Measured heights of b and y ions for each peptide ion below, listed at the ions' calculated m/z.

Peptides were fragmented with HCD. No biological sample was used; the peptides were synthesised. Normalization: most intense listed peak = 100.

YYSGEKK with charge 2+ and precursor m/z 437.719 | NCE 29
711.367 <40> = y6
548.304 <100> = y5
461.272 <9> = y4
414.166 <1> = b3
404.250 <2> = y3
356.187 <3> = y6 2+
327.134 <11> = b2
275.208 <16> = y2
274.656 <1> = y5 2+
147.113 <6> = y1

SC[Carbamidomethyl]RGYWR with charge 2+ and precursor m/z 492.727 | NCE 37
810.335 <19> = b6
624.256 <46> = b5
581.283 <100> = y4
524.262 <13> = y3
461.193 <11> = b4
404.171 <11> = b3
369.196 <17> = y5 2+
361.198 <18> = y2
248.070 <22> = b2
175.119 <93> = y1

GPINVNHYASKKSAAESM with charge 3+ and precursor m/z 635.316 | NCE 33
1172.562 <9> = y11
1009.498 <17> = y10
938.461 <13> = y9
877.945 <17> = b17 2+
875.433 <47> = y16 2+
834.429 <23> = b16 2+
818.891 <83> = y15 2+
761.870 <13> = y14 2+
732.379 <9> = b7
712.335 <23> = y13 2+
655.314 <8> = y12 2+
481.277 <38> = b5
382.208 <14> = b4
268.166 <13> = b3
237.090 <70> = y2
155.081 <100> = b2
150.058 <64> = y1

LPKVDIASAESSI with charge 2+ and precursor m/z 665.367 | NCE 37
1111.599 <6> = b11
1024.567 <21> = b10
895.525 <43> = b9
824.488 <35> = b8
737.456 <41> = b7
666.419 <38> = b6
553.334 <50> = b5
448.266 <3> = b9 2+
438.307 <21> = b4
412.747 <9> = b8 2+
339.239 <19> = b3
306.166 <14> = y3
219.134 <100> = y2
211.144 <15> = b2
132.102 <64> = y1

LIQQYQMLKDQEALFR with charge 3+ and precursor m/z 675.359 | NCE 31
1250.656 <18> = y10
1119.616 <26> = y9
1006.532 <100> = y8
899.451 <37> = y14 2+
878.437 <68> = y7
835.422 <43> = y13 2+
771.393 <62> = y12 2+
763.410 <46> = y6
635.351 <36> = y5
625.832 <22> = y10 2+
560.311 <30> = y9 2+
506.309 <29> = y4
503.769 <22> = y8 2+
435.271 <22> = y3
322.187 <18> = y2
227.175 <63> = b2
175.119 <77> = y1